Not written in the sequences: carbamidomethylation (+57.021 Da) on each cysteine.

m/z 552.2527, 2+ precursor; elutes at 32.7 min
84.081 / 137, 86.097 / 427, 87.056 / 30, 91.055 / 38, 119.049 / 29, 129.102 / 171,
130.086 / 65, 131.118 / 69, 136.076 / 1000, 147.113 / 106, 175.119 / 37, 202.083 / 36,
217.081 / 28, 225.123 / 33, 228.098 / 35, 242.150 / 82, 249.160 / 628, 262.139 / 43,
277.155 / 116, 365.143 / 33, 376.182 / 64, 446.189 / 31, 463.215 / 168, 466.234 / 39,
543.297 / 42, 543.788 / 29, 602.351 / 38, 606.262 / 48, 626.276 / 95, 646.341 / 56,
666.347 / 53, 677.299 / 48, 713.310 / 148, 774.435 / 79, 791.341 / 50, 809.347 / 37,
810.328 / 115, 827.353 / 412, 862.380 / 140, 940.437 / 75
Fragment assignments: {"y1+": 147.113, "y2+": 262.139, "y3+": 376.182, "y4+": 463.215, "y5+": 626.276, "y6+": 713.310, "y7+": 827.353, "y8+": 940.437, "b2+": 277.155, "y1-H2O+": 129.102, "y1-NH3+": 130.086, "y4-NH3+": 446.189, "y7-H2O+": 809.347, "y7-NH3+": 810.328, "a2+": 249.160, "int(NS)": 202.083, "int(NSY)": 365.143, "immonium K-NH3": 84.081, "immonium L/I": 86.097, "immonium N": 87.056, "immonium Y": 136.076}
Call: YLNSYSNDK
ID confidence: confident
PTMs: none; Chemical formula: C48H70N12O18; Calculated monoisotopic mass: 1102.4931 Da; Precursor error: -2.0 ppm; Intensity explained: 80%; Taxon: Segatella baroniae; Observed mass: 1102.491 Da; Order not shown by the fragments: none

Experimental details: Sample species: Segatella baroniae B14. Recorded for this sample: strain: B14; material: cells; medium: M2-B. Cleaved with trypsin. The fragmentation method was HCD, and the measurements were made on Q Exactive HF.